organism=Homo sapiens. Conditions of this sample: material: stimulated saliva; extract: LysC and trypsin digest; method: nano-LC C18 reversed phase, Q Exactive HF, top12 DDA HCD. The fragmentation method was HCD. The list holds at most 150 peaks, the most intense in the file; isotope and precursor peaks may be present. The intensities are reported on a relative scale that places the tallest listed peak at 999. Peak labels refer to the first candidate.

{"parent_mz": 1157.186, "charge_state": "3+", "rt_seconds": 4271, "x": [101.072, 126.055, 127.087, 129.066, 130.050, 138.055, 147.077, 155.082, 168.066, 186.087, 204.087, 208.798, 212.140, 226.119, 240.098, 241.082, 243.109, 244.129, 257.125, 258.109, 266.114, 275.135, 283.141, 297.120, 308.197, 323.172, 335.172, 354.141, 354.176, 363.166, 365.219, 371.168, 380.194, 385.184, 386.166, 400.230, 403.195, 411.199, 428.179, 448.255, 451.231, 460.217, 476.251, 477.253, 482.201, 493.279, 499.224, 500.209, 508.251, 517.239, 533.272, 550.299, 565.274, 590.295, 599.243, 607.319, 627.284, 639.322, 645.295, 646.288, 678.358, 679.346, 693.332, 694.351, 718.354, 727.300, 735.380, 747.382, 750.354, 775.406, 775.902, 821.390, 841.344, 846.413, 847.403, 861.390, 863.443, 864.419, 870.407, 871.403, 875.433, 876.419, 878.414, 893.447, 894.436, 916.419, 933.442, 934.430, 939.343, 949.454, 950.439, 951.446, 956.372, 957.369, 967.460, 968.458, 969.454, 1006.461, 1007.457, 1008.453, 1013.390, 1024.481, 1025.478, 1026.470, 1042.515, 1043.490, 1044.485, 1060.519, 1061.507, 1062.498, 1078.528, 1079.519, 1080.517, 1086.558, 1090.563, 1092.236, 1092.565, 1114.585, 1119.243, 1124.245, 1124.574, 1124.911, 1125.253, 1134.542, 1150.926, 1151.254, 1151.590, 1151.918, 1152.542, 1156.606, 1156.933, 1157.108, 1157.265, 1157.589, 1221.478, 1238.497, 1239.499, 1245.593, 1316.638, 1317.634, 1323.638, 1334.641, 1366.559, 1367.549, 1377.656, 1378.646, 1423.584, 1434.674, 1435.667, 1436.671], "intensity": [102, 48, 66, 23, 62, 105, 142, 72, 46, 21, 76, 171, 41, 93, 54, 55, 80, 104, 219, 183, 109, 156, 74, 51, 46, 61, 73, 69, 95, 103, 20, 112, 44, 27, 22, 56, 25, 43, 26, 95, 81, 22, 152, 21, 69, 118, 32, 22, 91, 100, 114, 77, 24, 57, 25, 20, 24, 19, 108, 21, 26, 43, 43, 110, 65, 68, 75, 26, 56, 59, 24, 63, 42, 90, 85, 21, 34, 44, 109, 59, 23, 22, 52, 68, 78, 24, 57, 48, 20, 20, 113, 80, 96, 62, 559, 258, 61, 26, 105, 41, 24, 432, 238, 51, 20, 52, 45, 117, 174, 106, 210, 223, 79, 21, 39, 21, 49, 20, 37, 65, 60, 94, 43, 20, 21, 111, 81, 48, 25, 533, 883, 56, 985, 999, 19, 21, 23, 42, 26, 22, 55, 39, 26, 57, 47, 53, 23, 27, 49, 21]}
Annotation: y1 (147.077) | y2 (275.135) | y3 (403.195) | y4 (460.217) | y5 (517.239) | y6 (645.295) | y8 (870.407) | y9 (967.460) | y10 (1024.481) | y11 (1152.542) | y13 (1377.656) | y14 (1434.674) | b2 (186.087) | b3 (283.141) | b4 (380.194) | b5 (493.279) | b6 (550.299) | b7 (607.319) | b8 (735.380) | b9 (863.443) | b11 (1078.528) | y1-H2O (129.066) | y1-NH3 (130.050) | y2-H2O (257.125) | y2-NH3 (258.109) | y3-H2O (385.184) | y3-NH3 (386.166) | y5-NH3 (500.209) | y9-NH3 (950.439) | y10-NH3 (1007.457) | b3-NH3 (266.114) | b4-NH3 (363.166) | b5-NH3 (476.251) | b6-NH3 (533.272) | b7-NH3 (590.295) | b8-NH3 (718.354) | b9-NH3 (846.413) | b10-NH3 (933.442) | b11-H2O (1060.519) | b11-NH3 (1061.507) | b13-NH3 (1245.593) | a1 (101.072) | internal GP-CO (127.087) | internal GP (155.082) | internal QP (226.119) | internal NQ (243.109) | internal PPL (308.197) | internal PPQ (323.172) | internal PQQ (354.176) | internal GPPL (365.219) | internal GGQQ (371.168) | internal GPQQ (411.199) | internal PSAGD (428.179) | internal PPQQ (451.231) | internal PQQGP (508.251) | internal PPQQGG (565.274) | b5-NH3 isotope (477.253) | y8 isotope (871.403) | y9-NH3 isotope (951.446) | y9 isotope (968.458) | y9 2nd isotope (969.454) | y10-NH3 isotope (1008.453) | y10 isotope (1025.478) | y14 isotope (1435.667) | y14 2nd isotope (1436.671)
Proposed peptide: QGPPLGGQQSQPSAGDGNQDDGPQQGPPQQGGQQQ isolated at M+1, 0.60 / QGPPLGGQQ(deam)SQPSAGDGNQDDGPQQGPPQQGGQQQ, 0.10 / QGPPLGGQQSQPSAGDGN(deam)QDDGPQQGPPQQGGQQQ, 0.10 / QGPPLGGQQSQPSAGDGNQ(deam)DDGPQQGPPQQGGQQQ, 0.05